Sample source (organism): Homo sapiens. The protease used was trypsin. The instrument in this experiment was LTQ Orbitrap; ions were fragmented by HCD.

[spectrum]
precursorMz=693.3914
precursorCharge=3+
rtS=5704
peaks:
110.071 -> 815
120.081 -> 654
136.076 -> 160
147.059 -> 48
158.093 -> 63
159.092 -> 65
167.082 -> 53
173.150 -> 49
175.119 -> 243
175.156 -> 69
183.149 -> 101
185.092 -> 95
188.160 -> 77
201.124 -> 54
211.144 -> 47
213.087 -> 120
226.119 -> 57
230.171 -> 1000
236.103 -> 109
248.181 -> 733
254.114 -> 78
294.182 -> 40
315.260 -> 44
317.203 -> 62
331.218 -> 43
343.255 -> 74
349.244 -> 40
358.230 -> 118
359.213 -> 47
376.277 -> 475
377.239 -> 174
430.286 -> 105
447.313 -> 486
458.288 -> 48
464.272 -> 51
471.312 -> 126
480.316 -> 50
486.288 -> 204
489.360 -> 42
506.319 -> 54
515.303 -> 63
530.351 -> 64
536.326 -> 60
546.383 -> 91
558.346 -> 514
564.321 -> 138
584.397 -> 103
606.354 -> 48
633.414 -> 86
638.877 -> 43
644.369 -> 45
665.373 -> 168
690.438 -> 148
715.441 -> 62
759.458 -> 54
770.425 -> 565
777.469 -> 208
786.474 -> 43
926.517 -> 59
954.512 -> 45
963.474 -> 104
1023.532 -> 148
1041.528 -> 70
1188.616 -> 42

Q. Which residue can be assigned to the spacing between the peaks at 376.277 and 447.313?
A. The gap comes to 71.036. The residue that fits is alanine (A), residue mass 71.037.

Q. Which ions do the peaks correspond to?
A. 376.277 (y1) | 447.313 (y2) | 546.383 (y3) | 633.414 (y4) | 690.438 (y5) | 777.469 (y6) | 317.203 (b1) | 430.286 (b2) | 558.346 (b3) | 770.425 (b5) | 954.512 (b7) | 1188.616 (b9) | 759.458 (y6-H2O) | 1023.532 (b8-H2O) | 530.351 (a3) | 926.517 (a7) | 120.081 (imm(F)) | 230.171 (tag ion)

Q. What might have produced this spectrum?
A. (tmt)-SLQPDPSSFISGSVAK(tmt), 0.99

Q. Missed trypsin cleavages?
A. None present.

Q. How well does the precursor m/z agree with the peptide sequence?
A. We calculate m/z 693.3893, so the error is +3.0 ppm.